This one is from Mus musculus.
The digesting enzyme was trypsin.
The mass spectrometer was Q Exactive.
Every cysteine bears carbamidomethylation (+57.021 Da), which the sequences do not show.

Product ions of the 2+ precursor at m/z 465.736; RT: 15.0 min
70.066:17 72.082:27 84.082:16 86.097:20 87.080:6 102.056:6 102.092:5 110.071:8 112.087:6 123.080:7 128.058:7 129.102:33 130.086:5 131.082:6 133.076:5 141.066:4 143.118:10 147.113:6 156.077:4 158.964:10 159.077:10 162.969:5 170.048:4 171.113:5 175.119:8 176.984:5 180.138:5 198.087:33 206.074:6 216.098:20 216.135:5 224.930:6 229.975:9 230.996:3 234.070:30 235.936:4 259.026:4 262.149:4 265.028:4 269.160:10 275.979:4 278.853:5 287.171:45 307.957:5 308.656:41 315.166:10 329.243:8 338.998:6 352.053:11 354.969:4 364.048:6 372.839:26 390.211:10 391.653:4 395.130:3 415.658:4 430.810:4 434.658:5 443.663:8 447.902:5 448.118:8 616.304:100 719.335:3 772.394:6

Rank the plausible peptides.
ASGVPEAGSR
ID confidence: 99%
Alternative assignments: none

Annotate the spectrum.
70.07 (Imm-P), 72.08 (Imm-V), 102.06 (Imm-E), 112.09 (Imm-R-NH3), 131.08 (a2), 141.07 (b2-H2O), 159.08 (b2), 175.12 (y1), 198.09 (b3-H2O), 216.10 (b3), 262.15 (y2), 287.17 (a4), 308.66 (y6^2), 315.17 (b4), 390.21 (y4), 616.30 (y6), 772.39 (y8)